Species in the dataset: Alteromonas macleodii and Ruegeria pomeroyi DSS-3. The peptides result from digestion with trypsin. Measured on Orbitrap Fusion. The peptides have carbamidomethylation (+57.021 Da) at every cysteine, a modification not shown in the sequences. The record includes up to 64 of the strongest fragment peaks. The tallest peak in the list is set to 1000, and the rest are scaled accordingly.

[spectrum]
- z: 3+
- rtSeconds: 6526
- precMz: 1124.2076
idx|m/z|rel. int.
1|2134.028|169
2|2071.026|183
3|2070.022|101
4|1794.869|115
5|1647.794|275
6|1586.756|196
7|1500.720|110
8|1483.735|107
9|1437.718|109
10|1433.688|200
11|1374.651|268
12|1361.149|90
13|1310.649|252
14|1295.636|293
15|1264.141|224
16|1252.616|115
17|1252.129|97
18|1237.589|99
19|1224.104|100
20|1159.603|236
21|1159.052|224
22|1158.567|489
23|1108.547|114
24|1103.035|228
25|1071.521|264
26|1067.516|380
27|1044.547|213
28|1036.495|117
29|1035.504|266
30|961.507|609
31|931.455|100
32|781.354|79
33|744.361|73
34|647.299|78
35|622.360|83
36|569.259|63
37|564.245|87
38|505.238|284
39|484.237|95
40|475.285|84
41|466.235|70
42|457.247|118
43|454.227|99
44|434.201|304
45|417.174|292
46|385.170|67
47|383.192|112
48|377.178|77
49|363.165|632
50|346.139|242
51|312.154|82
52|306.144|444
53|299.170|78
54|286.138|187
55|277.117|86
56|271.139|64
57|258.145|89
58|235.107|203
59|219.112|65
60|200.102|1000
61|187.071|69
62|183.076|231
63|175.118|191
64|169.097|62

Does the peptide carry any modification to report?
Yes, report oxidation on M22.

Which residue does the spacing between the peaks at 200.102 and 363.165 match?
A gap of 163.063 fits tyrosine (Y), residue mass 163.063.

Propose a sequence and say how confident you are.
* AQYAAFESGLQAPASEVYLHEM[Oxidation]PGGQFTNLK (very strong, 99%)

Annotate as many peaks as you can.
475.285 y4+; 622.360 y5+; 961.507 y9+; 1108.547 y10+; 1374.651 y12+; 744.361 y13++; 1103.035 y20++; 1252.129 y23++; 1295.636 y24++; 1433.688 y26++; 200.102 b2+; 363.165 b3+; 434.201 b4+; 505.238 b5+; 781.354 b7+; 1237.589 b12+; 2134.028 b20+; 1067.516 b20++; 1044.547 y10-CH4SO+; 1310.649 y12-CH4SO+; 931.455 y16-NH3++; 2070.022 y19-CH4SO+; 1158.567 y21-NH3++; 183.076 b2-NH3+; 346.139 b3-NH3+; 417.174 b4-NH3+; 169.097 internal-AP; 219.112 internal-AF; 235.107 internal-YA; 258.145 internal-SGL; 277.117 internal-FE; 299.170 internal-GLQ; 306.144 internal-YAA; 385.170 internal-PASE; 484.237 internal-PASEV; 647.299 internal-PASEVY; 2071.026 y19-CH4SO+ 13C

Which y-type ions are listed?
y4, y5, y9, y10, y12, y13, y20, y23, y24 and y26.

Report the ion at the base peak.
The peak at m/z 200.102 is the ion b2+, which here means the first 2 residues (AQ), charge 1+.